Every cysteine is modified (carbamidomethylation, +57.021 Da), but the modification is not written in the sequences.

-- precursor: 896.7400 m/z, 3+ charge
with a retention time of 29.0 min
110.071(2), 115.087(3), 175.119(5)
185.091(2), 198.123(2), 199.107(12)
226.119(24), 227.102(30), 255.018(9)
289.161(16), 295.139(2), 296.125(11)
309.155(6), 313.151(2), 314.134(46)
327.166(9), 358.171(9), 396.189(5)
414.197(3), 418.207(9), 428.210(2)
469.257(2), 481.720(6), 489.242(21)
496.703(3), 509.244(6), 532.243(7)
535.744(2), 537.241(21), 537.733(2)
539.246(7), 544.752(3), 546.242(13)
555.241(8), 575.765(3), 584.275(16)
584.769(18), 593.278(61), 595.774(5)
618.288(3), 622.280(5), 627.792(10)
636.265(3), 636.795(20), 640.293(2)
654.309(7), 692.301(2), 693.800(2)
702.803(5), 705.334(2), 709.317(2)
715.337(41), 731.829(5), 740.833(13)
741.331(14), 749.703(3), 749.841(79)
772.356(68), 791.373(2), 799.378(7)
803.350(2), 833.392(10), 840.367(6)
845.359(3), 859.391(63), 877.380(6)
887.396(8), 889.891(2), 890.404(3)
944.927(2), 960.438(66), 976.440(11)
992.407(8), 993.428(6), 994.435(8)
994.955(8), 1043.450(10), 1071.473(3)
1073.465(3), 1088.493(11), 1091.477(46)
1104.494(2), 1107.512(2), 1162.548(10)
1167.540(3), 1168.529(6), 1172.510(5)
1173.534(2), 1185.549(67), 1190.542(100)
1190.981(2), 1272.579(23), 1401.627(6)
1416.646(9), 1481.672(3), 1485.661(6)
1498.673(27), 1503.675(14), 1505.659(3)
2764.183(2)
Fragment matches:
110.071 → immonium H
175.119 → y1
185.091 → internal SP
198.123 → internal PQ-CO
199.107 → internal PE-CO
226.119 → internal PQ
227.102 → internal PE
289.161 → y2
295.139 → internal SPQ-H2O
296.125 → internal PES-H2O
309.155 → internal PQT-H2O
313.151 → internal SPQ
314.134 → internal PES
327.166 → internal PQT
358.171 → y6++
414.197 → internal SPQT
418.207 → y3
481.720 → b9++
489.242 → y4
509.244 → a5
535.744 → y10-H2O++
537.241 → b5
537.733 → b10-NH3++
539.246 → internal PESPQ
544.752 → y10++
546.242 → b10++
555.241 → internal PAQEE
584.275 → y11-H2O++
584.769 → y11-NH3++
593.278 → y11++
595.774 → b11++
618.288 → y5
627.792 → y12-H2O++
636.795 → y12++
640.293 → internal PESPQT
654.309 → internal PAQEEV
705.334 → b7
715.337 → y6
740.833 → y14-H2O++
741.331 → y14-NH3++
749.841 → y14++
772.356 → y7
799.378 → y15++
833.392 → b8
859.391 → y8
960.438 → y9
1071.473 → y10-NH3
1073.465 → b10-H2O
1088.493 → y10
1091.477 → b10
1162.548 → a11
1167.540 → y11-H2O
1168.529 → y11-NH3
1185.549 → y11
1190.542 → b11
1272.579 → y12
1401.627 → y13
1416.646 → b13
1485.661 → b14-H2O
1498.673 → y14
1503.675 → b14
Leading candidate: VDGQHPAQEEVPESPQTSGPEAENR
Est. probability: 99%
Modifications: none
Bonds covered: 19 of 24
Species: Homo sapiens
Order taken from the database: V1-H5, P6-A7

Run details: Species: Homo sapiens. The method of fragmentation was HCD.